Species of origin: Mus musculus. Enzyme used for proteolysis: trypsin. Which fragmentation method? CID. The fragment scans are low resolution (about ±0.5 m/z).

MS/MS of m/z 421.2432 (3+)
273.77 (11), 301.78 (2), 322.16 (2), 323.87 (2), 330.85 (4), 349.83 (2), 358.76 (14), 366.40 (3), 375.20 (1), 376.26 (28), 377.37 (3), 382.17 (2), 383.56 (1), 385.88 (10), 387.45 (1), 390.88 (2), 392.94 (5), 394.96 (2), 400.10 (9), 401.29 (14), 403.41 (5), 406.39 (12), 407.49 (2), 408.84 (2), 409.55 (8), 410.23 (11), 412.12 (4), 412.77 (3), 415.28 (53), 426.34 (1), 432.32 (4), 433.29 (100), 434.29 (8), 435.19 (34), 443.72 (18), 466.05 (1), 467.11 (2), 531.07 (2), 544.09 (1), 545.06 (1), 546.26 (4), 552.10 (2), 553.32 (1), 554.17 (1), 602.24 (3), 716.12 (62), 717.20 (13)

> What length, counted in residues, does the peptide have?
Length: 8 residues.

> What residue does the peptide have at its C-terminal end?
Lysine (K)

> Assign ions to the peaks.
376.26 = y1, 433.29 = y2, 546.26 = y3, 273.77 = y3^2, 330.85 = y4^2, 366.40 = y5^2, 531.07 = b3, 602.24 = b4, 301.78 = b4^2, 358.76 = b5^2, 443.72 = b7^2, 406.39 = b6-18^2, 377.37 = y1+i, 434.29 = y2+i

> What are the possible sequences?
1. [+229.1629]-DADANLGK[+229.1629] | 98%

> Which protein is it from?
Vesicle transport through interaction with t-SNAREs homolog 1A (Vti1a, O89116), residues 169 to 176.